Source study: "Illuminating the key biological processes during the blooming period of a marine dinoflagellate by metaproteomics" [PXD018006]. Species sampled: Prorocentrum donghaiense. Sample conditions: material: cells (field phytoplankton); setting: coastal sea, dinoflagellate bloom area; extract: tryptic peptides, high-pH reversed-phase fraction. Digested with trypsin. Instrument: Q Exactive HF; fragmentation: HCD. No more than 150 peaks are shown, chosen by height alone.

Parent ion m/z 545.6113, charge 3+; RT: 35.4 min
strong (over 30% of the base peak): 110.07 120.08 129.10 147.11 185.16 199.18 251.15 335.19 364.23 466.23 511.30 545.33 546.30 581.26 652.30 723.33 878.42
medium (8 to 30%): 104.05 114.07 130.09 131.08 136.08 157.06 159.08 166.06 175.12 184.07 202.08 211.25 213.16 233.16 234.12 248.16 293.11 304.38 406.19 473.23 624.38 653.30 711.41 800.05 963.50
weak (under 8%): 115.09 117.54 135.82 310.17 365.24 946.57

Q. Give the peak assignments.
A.
147.11  y_1
248.16  y_2
335.19  y_3
466.23  y_4
581.26  y_5
652.30  y_6
723.33  y_7
251.15  b_2
364.23  b_3
511.30  b_4
624.38  b_5
711.41  b_6
129.10  y_1-H2O
130.09  y_1-NH3
131.08  int(SA-CO)
159.08  int(SA)
184.07  int(SN-H2O)
202.08  int(SN)
104.05  Imm-M
110.07  Imm-H
120.08  Imm-F
365.24  b_3 M+1
653.30  y_6 M+1

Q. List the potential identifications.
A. LHLFISNSAADMSTK 99%

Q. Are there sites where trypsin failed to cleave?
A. No missed sites.

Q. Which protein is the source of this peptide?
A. EF-hand domain-containing protein (PCOR1329_LOCUS70108, A0ABN9WS72, Prorocentrum cordatum), residues 180 to 194.

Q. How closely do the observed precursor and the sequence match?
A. The m/z should be 545.6117 in theory, so the error is -0.8 ppm.